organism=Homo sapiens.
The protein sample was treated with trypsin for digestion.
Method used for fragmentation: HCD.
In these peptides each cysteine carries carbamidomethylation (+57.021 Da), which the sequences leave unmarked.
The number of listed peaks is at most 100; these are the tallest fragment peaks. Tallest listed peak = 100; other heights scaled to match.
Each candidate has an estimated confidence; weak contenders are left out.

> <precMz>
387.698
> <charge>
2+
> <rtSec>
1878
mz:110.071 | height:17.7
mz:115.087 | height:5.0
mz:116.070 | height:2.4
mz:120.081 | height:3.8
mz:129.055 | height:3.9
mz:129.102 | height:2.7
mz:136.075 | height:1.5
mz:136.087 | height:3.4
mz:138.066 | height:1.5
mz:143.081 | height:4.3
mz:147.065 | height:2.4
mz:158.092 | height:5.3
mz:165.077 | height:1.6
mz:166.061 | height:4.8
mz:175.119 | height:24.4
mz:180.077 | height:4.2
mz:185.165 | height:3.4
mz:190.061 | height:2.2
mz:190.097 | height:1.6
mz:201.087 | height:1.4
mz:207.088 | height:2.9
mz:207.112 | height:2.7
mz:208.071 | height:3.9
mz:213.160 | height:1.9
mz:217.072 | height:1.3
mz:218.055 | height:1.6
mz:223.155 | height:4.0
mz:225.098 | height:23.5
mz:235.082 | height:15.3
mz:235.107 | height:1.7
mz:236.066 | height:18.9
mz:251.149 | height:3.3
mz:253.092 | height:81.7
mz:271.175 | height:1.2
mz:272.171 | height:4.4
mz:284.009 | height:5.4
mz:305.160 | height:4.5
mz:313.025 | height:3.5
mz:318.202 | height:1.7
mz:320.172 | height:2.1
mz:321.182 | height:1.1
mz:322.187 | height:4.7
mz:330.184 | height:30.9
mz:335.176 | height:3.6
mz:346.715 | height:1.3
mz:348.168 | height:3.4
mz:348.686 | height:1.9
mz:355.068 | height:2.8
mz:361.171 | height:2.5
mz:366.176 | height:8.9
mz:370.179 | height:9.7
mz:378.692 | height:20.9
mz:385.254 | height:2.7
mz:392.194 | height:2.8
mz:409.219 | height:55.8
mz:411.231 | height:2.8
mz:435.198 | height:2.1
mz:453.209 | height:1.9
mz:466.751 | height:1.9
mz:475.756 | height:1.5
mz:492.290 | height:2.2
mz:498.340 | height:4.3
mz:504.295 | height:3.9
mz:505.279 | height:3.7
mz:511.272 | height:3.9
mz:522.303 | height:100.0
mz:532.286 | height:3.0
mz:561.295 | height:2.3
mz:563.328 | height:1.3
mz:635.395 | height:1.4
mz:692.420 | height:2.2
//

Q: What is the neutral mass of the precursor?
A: 773.381 Da, the result of (m/z minus 1.00728) times 2.

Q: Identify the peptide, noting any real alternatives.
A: DHLSFR
Conf.: 99%
Lower-ranked matches: -

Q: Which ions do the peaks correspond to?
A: y4 at 522.303; b2 at 253.092; y3 at 409.219; y5^2 at 330.184; y1 at 175.119; a2 at 225.098; prec-H2O^2 at 378.692; immonium H at 110.071; b2-H2O at 235.082; b3 at 366.176; y1-NH3 at 158.092; y2 at 322.187; y2-NH3 at 305.160; internal HL-CO at 223.155; y4-H2O at 504.295; immonium F at 120.081; y4-NH3 at 505.279; b3-H2O at 348.168; internal HL at 251.149; y3-NH3 at 392.194; internal SF-CO at 207.112; b4-H2O at 435.198; b4 at 453.209; internal SF at 235.107; y5-H2O^2 at 321.182

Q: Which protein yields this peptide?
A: Splicing factor 3B subunit 3 (SF3B3, Q15393), residues 1159 to 1164.